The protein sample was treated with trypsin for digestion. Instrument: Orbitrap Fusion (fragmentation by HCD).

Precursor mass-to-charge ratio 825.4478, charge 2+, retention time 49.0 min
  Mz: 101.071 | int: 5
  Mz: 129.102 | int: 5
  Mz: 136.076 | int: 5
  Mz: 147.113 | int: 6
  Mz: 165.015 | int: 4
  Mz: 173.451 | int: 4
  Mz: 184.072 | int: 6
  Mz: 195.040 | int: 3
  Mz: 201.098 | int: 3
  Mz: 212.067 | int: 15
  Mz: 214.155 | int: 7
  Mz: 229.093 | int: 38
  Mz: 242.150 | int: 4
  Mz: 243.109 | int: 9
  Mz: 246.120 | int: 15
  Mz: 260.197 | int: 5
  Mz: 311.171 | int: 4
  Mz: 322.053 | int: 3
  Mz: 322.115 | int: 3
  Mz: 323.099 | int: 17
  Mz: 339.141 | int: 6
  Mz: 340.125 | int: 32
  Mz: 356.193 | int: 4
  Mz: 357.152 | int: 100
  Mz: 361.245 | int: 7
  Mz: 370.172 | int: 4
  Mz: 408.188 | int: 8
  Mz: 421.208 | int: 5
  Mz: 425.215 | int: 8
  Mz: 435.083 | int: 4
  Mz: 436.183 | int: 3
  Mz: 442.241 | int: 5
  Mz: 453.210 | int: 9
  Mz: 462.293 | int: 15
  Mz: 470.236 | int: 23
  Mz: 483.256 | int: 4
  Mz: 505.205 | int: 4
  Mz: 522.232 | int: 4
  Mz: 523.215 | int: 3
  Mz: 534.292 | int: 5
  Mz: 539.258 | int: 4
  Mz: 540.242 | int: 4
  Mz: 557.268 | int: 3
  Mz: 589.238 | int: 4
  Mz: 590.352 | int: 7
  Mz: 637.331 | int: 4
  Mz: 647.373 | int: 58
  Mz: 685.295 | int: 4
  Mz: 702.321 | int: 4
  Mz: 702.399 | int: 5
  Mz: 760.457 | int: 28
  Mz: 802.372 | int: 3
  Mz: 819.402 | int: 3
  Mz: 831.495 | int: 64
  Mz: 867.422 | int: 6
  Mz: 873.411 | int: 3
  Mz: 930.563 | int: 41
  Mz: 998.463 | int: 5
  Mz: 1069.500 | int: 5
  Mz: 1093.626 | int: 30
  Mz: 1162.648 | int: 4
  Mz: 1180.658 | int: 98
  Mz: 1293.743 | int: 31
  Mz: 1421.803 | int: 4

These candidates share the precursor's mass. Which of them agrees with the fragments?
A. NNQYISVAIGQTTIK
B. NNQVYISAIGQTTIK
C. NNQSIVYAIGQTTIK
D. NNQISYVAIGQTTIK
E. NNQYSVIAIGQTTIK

It's D: NNQISYVAIGQTTIK.

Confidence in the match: high
Peak assignments:
101.07 → imm Q
129.10 → y1-H2O
136.08 → imm Y
147.11 → y1
201.10 → a2
212.07 → b2-NH3
214.16 → int QI-CO
229.09 → b2
242.15 → int QI
243.11 → int NQ
260.20 → y2
339.14 → b3-H2O
340.13 → b3-NH3
356.19 → int NQI
357.15 → b3
361.25 → y3
421.21 → int SYVA
442.24 → a4
453.21 → b4-NH3
462.29 → y4
470.24 → b4
539.26 → b5-H2O
540.24 → b5-NH3
557.27 → b5
590.35 → y5
647.37 → y6
702.32 → b6-H2O
702.40 → y13-H2O(2+)
760.46 → y7
802.37 → b7-NH3
819.40 → b7
831.50 → y8
873.41 → b8-NH3
930.56 → y9
1093.63 → y10
1162.65 → y11-H2O
1180.66 → y11
1293.74 → y12
1421.80 → y13